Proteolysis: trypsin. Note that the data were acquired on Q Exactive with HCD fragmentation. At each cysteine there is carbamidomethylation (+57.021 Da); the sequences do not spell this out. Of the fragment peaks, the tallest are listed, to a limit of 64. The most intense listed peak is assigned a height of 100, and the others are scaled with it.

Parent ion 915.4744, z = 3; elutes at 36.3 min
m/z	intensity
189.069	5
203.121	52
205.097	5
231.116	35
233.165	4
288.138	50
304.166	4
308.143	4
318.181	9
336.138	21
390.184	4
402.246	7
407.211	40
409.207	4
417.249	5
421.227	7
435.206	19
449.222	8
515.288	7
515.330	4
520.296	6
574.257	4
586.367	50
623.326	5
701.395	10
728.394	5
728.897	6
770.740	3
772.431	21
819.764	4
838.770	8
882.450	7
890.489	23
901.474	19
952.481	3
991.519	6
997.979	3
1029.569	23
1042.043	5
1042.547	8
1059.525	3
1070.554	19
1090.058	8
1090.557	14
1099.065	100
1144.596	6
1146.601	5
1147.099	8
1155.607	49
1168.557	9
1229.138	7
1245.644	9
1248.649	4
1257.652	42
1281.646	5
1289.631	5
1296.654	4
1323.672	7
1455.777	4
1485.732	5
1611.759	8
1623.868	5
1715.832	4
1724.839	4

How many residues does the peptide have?
26 residues long.

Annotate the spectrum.
m/z 402.246: y3 +LNR
m/z 515.330: y4 +I
m/z 586.367: y5 +A
m/z 701.395: y6 +D
m/z 772.431: y7 +A
m/z 901.474: y8 +E
m/z 1029.569: y9 +K
m/z 515.288: y9(2+)
m/z 1144.596: y10 +D
m/z 1245.644: y11 +T
m/z 623.326: y11(2+)
m/z 1455.777: y13 +PI
m/z 728.394: y13(2+)
m/z 1623.868: y15 +PA
m/z 890.489: y16(2+) +R
m/z 991.519: y18(2+) +SD
m/z 1042.043: y19(2+) +T
m/z 1070.554: y20(2+) +G
m/z 1099.065: y21(2+) +G
m/z 1155.607: y22(2+) +I
m/z 1229.138: y23(2+) +F
m/z 819.764: y23(3+)
m/z 1257.652: y24(2+) +G
m/z 838.770: y24(3+)
m/z 882.450: y25(3+) +M
m/z 231.116: b2 +VM
m/z 288.138: b3 +G
m/z 435.206: b4 +F
m/z 1289.631: b13
m/z 1715.832: b17
m/z 1090.058: y21-H2O(2+)
m/z 1090.557: y21-NH3(2+)
m/z 1146.601: y22-H2O(2+)
m/z 1147.099: y22-NH3(2+)
m/z 1248.649: y24-H2O(2+)
m/z 203.121: a2
m/z 407.211: a4
m/z 189.069: int MG
m/z 205.097: int GF
m/z 318.181: int GFI
m/z 336.138: int MGF
m/z 449.222: int MGFI
m/z 728.897: y13(2+) isotope
m/z 1042.547: y19(2+) isotope

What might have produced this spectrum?
VMGFIGGTSDRPAPITDKEADAILNR
Est. probability: 99%
Competing matches: -